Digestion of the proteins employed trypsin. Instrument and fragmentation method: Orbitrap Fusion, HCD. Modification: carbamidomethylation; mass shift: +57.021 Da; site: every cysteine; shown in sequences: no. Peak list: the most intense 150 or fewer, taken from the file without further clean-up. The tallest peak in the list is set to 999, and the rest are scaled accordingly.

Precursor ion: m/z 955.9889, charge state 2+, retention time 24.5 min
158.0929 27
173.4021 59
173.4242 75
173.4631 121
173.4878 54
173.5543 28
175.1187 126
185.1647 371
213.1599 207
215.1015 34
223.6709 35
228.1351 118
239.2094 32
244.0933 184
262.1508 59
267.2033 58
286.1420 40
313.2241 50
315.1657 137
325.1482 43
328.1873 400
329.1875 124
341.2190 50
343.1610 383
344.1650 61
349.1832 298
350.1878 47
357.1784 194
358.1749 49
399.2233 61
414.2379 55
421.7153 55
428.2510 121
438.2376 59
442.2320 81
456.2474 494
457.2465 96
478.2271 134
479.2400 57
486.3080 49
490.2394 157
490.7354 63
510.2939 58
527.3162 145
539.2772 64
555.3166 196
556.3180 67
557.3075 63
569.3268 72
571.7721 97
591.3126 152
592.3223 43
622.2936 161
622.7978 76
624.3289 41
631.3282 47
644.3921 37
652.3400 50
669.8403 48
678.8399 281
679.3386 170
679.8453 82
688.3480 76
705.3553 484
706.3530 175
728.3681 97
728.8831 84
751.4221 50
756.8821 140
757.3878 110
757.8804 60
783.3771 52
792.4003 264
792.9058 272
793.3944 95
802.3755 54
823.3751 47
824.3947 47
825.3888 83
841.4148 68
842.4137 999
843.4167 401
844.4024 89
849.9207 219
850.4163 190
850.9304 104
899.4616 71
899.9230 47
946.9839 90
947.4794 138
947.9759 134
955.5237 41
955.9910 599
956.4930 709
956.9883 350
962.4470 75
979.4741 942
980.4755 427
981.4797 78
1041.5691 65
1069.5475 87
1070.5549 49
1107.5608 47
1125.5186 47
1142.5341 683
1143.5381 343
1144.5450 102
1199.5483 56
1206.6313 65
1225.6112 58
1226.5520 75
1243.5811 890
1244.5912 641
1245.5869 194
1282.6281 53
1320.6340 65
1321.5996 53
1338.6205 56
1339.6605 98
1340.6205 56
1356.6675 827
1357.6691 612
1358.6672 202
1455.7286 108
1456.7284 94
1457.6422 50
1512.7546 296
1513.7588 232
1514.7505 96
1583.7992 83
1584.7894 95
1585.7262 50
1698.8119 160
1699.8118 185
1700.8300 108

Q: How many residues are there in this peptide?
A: The peptide has 17 residues.

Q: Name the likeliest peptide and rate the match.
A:
1. LVDAGVLTYHHNLESSR (confidence 0.99)

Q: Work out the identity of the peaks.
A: 158.09 is y1-NH3 | 175.12 is y1 | 185.16 is a2 | 213.16 is b2 | 215.10 is int(VD) | 228.14 is int(NL) | 244.09 is int(DAG) | 262.15 is y2 | 286.14 is int(VDA) | 328.19 is b3 | 329.19 is b3 iso1 | 341.22 is int(AGVL) | 343.16 is int(VDAG) | 344.17 is int(VDAG) iso1 | 349.18 is y3 | 350.19 is y3 iso1 | 357.18 is int(NLE) | 399.22 is b4 | 428.25 is a5 | 438.24 is b5-H2O | 456.25 is b5 | 457.25 is b5 iso1 | 478.23 is y4 | 490.24 is y8++ | 527.32 is a6 | 555.32 is b6 | 556.32 is b6 iso1 | 571.77 is y9++ | 591.31 is y5 | 622.29 is y10++ | 622.80 is y10++ iso1 | 669.84 is y11-H2O++ | 678.84 is y11++ | 679.34 is y11++ iso1 | 679.85 is y11++ iso2 | 705.36 is y6 | 706.35 is y6 iso1 | 728.37 is y12++ | 756.88 is y13++ | 757.39 is y13++ iso1 | 792.40 is y14++ | 792.91 is y14++ iso1 | 824.39 is y7-H2O | 825.39 is y7-NH3 | 842.41 is y7 | 843.42 is y7 iso1 | 849.92 is y15++ | 850.42 is y15++ iso1 | 899.46 is y16++ | 946.98 is prec-H2O++ | 947.48 is prec-NH3++ | 947.98 is prec-NH3++ iso1 | 955.99 is prec++ | 956.49 is prec++ iso1 | 956.99 is prec++ iso2 | 962.45 is y8-NH3 | 979.47 is y8 | 980.48 is y8 iso1 | 981.48 is y8 iso2 | 1125.52 is y9-NH3 | 1142.53 is y9 | 1143.54 is y9 iso1 | 1144.55 is y9 iso2 | 1206.63 is b11 | 1226.55 is y10-NH3 | 1243.58 is y10 | 1244.59 is y10 iso1 | 1245.59 is y10 iso2 | 1339.66 is y11-NH3 | 1356.67 is y11 | 1357.67 is y11 iso1 | 1358.67 is y11 iso2 | 1455.73 is y12 | 1456.73 is y12 iso1 | 1512.75 is y13 | 1513.76 is y13 iso1 | 1514.75 is y13 iso2 | 1583.80 is y14 | 1584.79 is y14 iso1 | 1698.81 is y15 | 1699.81 is y15 iso1

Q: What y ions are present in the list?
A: y1, y2, y3, y4, y5, y6, y7, y8, y9, y10, y11, y12, y13, y14, y15 and y16.